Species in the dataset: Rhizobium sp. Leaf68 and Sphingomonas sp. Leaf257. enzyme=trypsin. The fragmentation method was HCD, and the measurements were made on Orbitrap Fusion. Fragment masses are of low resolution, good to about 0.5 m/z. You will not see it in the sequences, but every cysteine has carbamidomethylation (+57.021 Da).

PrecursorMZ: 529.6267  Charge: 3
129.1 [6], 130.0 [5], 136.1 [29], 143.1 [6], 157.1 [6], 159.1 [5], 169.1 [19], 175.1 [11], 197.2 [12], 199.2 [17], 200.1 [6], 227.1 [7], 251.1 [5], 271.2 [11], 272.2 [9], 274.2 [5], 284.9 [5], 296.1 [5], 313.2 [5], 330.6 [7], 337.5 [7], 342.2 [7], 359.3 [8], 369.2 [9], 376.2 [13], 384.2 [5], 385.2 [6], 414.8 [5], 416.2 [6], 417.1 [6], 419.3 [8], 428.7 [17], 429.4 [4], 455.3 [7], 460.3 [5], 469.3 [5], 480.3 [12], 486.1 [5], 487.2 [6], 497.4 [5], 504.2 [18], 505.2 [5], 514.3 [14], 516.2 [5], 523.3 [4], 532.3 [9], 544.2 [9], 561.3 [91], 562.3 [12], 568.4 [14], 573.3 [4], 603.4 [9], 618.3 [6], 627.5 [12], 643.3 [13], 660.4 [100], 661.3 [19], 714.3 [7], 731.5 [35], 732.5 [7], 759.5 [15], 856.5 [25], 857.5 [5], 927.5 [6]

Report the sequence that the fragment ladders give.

Converting the precursor at m/z 529.6267 (3+) to neutral mass gives 1585.858 Da.

In the y series, reading runs from the C-terminus and begins at water plus a proton (19.018):
y1 175.1: +156.1 = R
y3 376.2: +201.1 = a gap that fits N + S (order open)
y4 504.2: +128.0 = K/Q
y5 561.3: +57.1 = G
y6 660.4: +99.1 = V
y7 759.5: +99.1 = V
y8 856.5: +97.0 = P
Remaining mass between the last y ion and MH+: 730.4 = an unresolved gap

From the N-terminus, the b series, with one proton (1.007) as its origin:
b2 227.1: +226.1 = a gap that fits E + P, or L/I + L/I (order open)
b ion 497.4: +270.3 = a gap that fits N + R (order open)
b ion 568.4: +71.0 = A
b ion 731.5: +163.1 = Y
b ion 927.5: +196.0 = a gap that fits P + V (order open)

Partial sequence: <gap 226.1><gap 270.3>AYPVVG(K/Q)<gap 201.1>R.

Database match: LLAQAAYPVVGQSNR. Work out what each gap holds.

LL weighs 226.168, for the gap of 226.1.
AQA weighs 270.133, for the gap of 270.3.
SN weighs 201.075, for the gap of 201.1.
Peptide mass: 1585.858 Da (calculated).

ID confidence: confident
Assigned peaks:
| m/z | ion |
|---|---|
| 660.4 | y6 |
| 561.3 | y5 |
| 731.5 | b7 |
| 136.1 | immonium Y |
| 856.5 | y8 |
| 661.3 | y6 M+1 |
| 504.2 | y4 |
| 199.2 | a2 |
| 428.7 | y8++ |
| 759.5 | y7 |
| 568.4 | b6 |
| 376.2 | y3 |
| 643.3 | y6-NH3 |
| 562.3 | y5 M+1 |
| 480.3 | b5-NH3 |
| 175.1 | y1 |
| 271.2 | y2-H2O |
| 544.2 | y5-NH3 |
| 359.3 | y3-NH3 |
| 732.5 | b7 M+1 |
| 227.1 | b2 |
| 455.3 | b9-H2O++ |
| 330.6 | y6++ |
| 487.2 | y4-NH3 |
| 927.5 | b9 |
| 857.5 | y8 M+1 |
| 497.4 | b5 |
| 414.8 | b8++ |
| 505.2 | y4 M+1 |